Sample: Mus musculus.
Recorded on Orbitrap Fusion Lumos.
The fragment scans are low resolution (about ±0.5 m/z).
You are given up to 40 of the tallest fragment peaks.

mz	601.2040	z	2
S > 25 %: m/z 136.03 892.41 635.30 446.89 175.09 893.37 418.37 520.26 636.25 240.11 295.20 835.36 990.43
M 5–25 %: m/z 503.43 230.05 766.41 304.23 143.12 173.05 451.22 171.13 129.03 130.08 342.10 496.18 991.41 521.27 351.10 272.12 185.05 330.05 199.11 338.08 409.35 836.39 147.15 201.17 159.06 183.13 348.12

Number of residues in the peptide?
Length: 9 residues.

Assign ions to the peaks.
a2 (143.12), b2 (171.13), y1 (175.09), b3-H3PO4 (240.11), y2 (304.23), b3 (338.08), y3 (451.22), y4-H3PO4 (520.26), y4-H3PO4 isotope (521.27), y5-H3PO4 (635.30), y5-H3PO4 isotope (636.25), y6-H3PO4 (766.41), y8-H3PO4 (990.43), y8-H3PO4 isotope (991.41)

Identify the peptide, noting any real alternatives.
LGS[+79.9663]MDS[+79.9663]FER [very strong]

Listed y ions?
y1, y2 and y3.

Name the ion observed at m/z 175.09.
Ion: y1. m/z: 175.09. Corresponds to the last residue (R), charge 1+.